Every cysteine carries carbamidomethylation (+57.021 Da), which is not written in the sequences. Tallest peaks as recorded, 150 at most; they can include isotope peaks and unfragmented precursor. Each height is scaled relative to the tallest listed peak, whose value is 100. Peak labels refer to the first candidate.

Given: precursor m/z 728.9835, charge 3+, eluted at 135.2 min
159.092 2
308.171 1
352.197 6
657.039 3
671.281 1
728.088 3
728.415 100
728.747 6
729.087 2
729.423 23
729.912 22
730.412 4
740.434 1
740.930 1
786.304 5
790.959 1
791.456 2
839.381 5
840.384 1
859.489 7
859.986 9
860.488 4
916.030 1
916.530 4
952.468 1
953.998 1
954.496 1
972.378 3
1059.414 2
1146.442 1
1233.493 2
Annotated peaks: 671.281 y5 | 786.304 y6 | 972.378 y7 | 1059.414 y8 | 1146.442 y9 | 1233.493 y10 | 308.171 b3 | 839.381 b8 | 952.468 b9 | 159.092 imm. W | 840.384 b8 iso1
Plausible peptides:
1. GLHINCSGLSSSWDNCYSK: probable
Mods: only the fixed ones
Chemical formula: C91H137N27O32S2
Monoisotopic mass: 2183.9364 Da
Precursor error: -3.6 ppm
Cleavages seen: 8 of 18
Protein's organism: Pseudomonas putida
Residues whose order the peaks leave open: G1-H3, I4-G8, N15-K19

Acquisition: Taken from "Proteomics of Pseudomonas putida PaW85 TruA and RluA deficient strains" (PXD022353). organism=Pseudomonas putida KT2440. Conditions of this sample: strain: PaW85 (KT2440 isogenic); material: whole cells; genotype: rluA deletion; medium: M9 glucose + casamino acids; time: mid-log phase. The sample was digested using trypsin. For these measurements the instrument was LTQ Orbitrap XL.